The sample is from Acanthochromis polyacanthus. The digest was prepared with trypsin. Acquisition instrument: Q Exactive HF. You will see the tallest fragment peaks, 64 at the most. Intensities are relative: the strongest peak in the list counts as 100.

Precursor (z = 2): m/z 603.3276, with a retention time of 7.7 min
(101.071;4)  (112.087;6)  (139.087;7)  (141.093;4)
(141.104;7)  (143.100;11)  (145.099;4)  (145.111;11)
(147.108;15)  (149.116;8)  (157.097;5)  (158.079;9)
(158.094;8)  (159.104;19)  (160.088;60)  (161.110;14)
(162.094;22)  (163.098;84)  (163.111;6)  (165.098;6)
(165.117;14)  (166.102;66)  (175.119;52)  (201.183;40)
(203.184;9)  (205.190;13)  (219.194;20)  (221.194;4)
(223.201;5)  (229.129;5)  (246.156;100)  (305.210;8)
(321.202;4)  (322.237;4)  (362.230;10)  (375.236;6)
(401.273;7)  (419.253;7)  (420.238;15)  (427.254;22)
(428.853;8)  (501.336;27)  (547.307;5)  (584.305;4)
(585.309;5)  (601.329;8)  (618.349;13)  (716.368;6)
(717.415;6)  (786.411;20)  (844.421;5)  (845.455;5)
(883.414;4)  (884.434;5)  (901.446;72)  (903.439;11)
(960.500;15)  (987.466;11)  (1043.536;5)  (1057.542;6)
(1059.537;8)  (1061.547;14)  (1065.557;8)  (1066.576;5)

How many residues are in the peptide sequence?
Peptide length = 10 residues.

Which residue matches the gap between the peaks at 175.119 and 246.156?
The residue mass of alanine (A) is 71.037, which matches the gap of 71.037.

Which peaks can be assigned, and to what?
  175.119 y1 +R
  246.156 y2 +A
  716.368 y7
  844.421 y9 +GA
  362.230 b1 +[iTRAQ8plex]-G
  419.253 b2 +G
  547.307 b4 +AG
  618.349 b5 +A
  717.415 b6 +V
  960.500 b8 +QD
  158.094 y1-17
  229.129 y2-17
  101.071 immonium Q
  112.087 immonium R-17
  305.210 tag ion

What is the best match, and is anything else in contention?
[iTRAQ8plex]-GGAGAVQDAR
Chance of being right: 0.99
Other possibilities: n/a